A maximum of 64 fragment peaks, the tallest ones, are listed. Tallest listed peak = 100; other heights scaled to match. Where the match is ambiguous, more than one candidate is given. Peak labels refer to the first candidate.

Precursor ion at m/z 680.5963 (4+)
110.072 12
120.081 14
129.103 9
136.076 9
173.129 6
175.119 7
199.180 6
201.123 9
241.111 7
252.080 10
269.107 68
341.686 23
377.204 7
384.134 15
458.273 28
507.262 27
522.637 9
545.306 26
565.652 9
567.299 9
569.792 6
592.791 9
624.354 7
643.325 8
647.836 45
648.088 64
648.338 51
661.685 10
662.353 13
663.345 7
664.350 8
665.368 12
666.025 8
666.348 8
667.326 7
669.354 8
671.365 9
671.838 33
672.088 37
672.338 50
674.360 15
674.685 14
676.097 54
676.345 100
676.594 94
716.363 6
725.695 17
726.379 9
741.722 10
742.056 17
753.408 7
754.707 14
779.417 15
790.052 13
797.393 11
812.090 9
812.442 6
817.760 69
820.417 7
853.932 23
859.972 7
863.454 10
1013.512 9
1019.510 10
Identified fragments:
| m/z | ion |
|---|---|
| 110.072 | imm H |
| 136.076 | imm Y |
| 175.119 | y1 |
| 241.111 | a2 |
| 269.107 | b2 |
| 341.686 | y6^2 |
| 377.204 | y7^2 |
| 384.134 | b3 |
| 458.273 | y4 |
| 507.262 | y9^2 |
| 522.637 | y14^3 |
| 545.306 | y5 |
| 565.652 | y15^3 |
| 647.836 | y23^4 |
| 648.088 | y23^4+i |
| 648.338 | y23^4+2i |
| 664.350 | y6-H2O |
| 665.368 | y18^3 |
| 676.097 | p-H2O^4 |
| 676.345 | p-NH3^4 |
| 676.594 | p-NH3^4+i |
| 725.695 | b19^3 |
| 741.722 | y20^3 |
| 742.056 | y20^3+i |
| 753.408 | y7 |
| 754.707 | b20^3 |
| 779.417 | y21^3 |
| 797.393 | b14^2 |
| 817.760 | y22^3 |
| 853.932 | b15^2 |
| 863.454 | y23^3 |
| 1013.512 | y9 |
| 1019.510 | b18^2 |
Peptide: MHDLNDALDELRAVIPYAHSPSVR, confident
Mods: none; Chemical formula: C118H187N35O37S; Calculated monoisotopic mass: 2718.3548 Da; Backbone bonds with an ion: 14 of 23; Order not shown by the fragments: N5-D6, A7-D9, L11-V14, P16-Y17, P21-V23

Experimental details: Conditions of this sample: run type: standard. Precursor fragmentation: HCD. Sample: chemically synthesised peptides.